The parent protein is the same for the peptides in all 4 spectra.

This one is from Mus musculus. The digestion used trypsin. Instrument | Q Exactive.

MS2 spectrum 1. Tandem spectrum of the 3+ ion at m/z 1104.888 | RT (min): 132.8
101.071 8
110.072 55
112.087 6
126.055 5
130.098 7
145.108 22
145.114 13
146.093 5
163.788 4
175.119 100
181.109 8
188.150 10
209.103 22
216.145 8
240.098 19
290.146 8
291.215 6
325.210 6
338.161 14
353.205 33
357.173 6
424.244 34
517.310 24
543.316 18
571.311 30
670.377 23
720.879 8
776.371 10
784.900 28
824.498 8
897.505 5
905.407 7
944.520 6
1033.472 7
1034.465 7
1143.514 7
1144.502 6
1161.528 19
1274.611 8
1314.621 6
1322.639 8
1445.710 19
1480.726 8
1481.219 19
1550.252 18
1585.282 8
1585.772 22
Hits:
- [+144.1021]-AHAFVVQQREEELQQTLQQEQNMLDR (0.99)
Interpreted peaks: imm. Q = 101.071, imm. H = 110.072, imm. R-NH3 = 112.087, intact tag = 145.108, y1 = 175.119, int. HA-CO = 181.109, a1 = 188.150, int. HA = 209.103, b1 = 216.145, y2 = 290.146, a2 = 325.210, b2 = 353.205, b3 = 424.244, a4 = 543.316, b4 = 571.311, b5 = 670.377, y6 = 776.371, b12(2+) = 784.900, b7 = 897.505, y7 = 905.407, y8 = 1033.472, y9-H2O = 1143.514, y9-NH3 = 1144.502, y9 = 1161.528, y10 = 1274.611, y24(2+) = 1480.726, y24(2+) iso1 = 1481.219

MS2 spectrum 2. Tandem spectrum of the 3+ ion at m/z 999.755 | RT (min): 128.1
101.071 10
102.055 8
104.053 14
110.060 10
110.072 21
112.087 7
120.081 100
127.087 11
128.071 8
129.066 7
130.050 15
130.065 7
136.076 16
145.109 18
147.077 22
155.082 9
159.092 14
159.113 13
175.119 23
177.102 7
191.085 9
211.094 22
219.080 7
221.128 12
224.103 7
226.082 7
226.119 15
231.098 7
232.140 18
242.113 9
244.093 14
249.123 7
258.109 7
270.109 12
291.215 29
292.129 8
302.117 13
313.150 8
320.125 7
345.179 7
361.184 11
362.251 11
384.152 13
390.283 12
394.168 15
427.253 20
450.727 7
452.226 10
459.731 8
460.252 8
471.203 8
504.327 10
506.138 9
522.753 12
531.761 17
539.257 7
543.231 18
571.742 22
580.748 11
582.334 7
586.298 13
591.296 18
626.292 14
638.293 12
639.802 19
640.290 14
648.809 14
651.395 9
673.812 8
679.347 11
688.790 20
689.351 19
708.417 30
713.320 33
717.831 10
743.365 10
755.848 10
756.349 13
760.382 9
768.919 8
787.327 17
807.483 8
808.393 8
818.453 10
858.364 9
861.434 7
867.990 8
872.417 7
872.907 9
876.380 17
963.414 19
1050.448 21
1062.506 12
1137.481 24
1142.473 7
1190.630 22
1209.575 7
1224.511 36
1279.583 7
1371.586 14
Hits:
- [+144.1021]-RGS[+79.9663]FDATGSGFSMTFSSSSYSSSGYGR (0.99)
Interpreted peaks: imm. M = 104.053, imm. R-NH3 = 112.087, imm. F = 120.081, imm. Y = 136.076, intact tag = 145.109, y1 = 175.119, int. SM-CO = 191.085, int. SM = 219.080, int. TF-CO = 221.128, y2 = 232.140, int. TF = 249.123, int. SGF = 292.129, int. SMT-H2O = 302.117, int. SMT = 320.125, b5-H3PO4(2+) = 345.179, b5(2+) = 394.168, b3-H3PO4 = 427.253, y4 = 452.226, b8-H3PO4(2+) = 459.731, b7-H2O(2+) = 471.203, b10-H3PO4(2+) = 531.761, y5 = 539.257, b9-H2O(2+) = 543.231, b10-H2O(2+) = 571.742, b10(2+) = 580.748, y6 = 626.292, b12-H3PO4(2+) = 648.809, b12-H2O(2+) = 688.790, b5-H3PO4 = 689.351, y7 = 713.320, b6-H3PO4 = 760.382, b5 = 787.327, b6 = 858.364, b7-H3PO4 = 861.434, y8 = 876.380, y9 = 963.414, y10 = 1050.448, b10-H3PO4 = 1062.506, y11 = 1137.481, b10-H2O = 1142.473, b11-H3PO4 = 1209.575, y12 = 1224.511, y13 = 1371.586

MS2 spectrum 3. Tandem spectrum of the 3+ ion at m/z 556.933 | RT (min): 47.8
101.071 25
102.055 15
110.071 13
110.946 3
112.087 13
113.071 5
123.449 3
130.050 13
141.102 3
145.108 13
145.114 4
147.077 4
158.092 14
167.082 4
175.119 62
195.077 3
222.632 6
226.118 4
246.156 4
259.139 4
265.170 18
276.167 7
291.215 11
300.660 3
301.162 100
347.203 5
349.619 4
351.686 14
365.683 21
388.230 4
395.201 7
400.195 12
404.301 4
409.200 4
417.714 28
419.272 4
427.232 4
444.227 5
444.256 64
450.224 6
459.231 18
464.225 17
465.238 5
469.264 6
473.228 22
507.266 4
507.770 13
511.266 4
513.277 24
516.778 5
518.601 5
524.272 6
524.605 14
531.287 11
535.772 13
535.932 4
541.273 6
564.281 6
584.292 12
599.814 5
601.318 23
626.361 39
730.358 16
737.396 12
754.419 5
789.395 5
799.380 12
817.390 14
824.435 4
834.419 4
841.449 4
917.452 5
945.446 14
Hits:
- [+144.1021]-ARNDESQLS[+79.9663]PATR (0.99)
Interpreted peaks: imm. Q = 101.071, imm. E = 102.055, imm. R-NH3 = 112.087, intact tag = 145.108, y1-NH3 = 158.092, y1 = 175.119, y4(2+) = 222.632, y2-NH3 = 259.139, y2 = 276.167, b4(2+) = 301.162, y3 = 347.203, b5(2+) = 365.683, b6-H2O(2+) = 400.195, b6(2+) = 409.200, y4-NH3 = 427.232, y4 = 444.256, b7-H2O(2+) = 464.225, b3-NH3 = 469.264, b7(2+) = 473.228, y5-H3PO4 = 513.277, precursor-H3PO4(3+) = 524.272, b9-H3PO4(2+) = 564.281, b4-NH3 = 584.292, b4 = 601.318, y6-H3PO4 = 626.361, b5 = 730.358, y7-H3PO4 = 754.419, a6 = 789.395, b6-H2O = 799.380, b6 = 817.390, y8-H3PO4 = 841.449, a7 = 917.452, b7 = 945.446

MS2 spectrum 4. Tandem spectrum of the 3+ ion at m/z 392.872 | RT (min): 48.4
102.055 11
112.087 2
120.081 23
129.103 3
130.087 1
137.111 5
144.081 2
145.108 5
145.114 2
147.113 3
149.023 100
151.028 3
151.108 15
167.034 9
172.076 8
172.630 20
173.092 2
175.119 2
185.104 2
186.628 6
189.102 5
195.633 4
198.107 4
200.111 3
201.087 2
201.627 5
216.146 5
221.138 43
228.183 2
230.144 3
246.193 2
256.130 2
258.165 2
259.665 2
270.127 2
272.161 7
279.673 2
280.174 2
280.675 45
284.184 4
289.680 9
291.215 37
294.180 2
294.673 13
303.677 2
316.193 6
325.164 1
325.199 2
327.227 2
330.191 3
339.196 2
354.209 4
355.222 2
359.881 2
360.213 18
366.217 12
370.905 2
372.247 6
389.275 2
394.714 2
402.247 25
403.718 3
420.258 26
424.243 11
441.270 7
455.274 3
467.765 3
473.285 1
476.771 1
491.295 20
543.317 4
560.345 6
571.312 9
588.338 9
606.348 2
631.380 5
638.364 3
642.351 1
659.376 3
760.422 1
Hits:
- [+144.1021]-RAS[+79.9663]FAEK[+144.1021] (0.99)
Interpreted peaks: imm. E = 102.055, imm. R-NH3 = 112.087, imm. F = 120.081, intact tag = 145.108, b1(2+) = 151.108, int. AE-CO = 173.092, b2(2+) = 186.628, int. AE = 201.087, y2-H2O(2+) = 201.627, b3-H3PO4(2+) = 221.138, b3(2+) = 270.127, y1 = 291.215, b4-H3PO4(2+) = 294.673, b5-H3PO4(2+) = 330.191, b2-NH3 = 355.222, precursor-H3PO4(3+) = 360.213, b2 = 372.247, b6-H3PO4(2+) = 394.714, y2-H2O = 402.247, y2 = 420.258, b3-H3PO4 = 441.270, y3-H2O = 473.285, y3 = 491.295, b4-H3PO4 = 588.338, y4 = 638.364, b5-H3PO4 = 659.376

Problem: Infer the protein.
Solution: Plectin (Plec, Q9QXS1).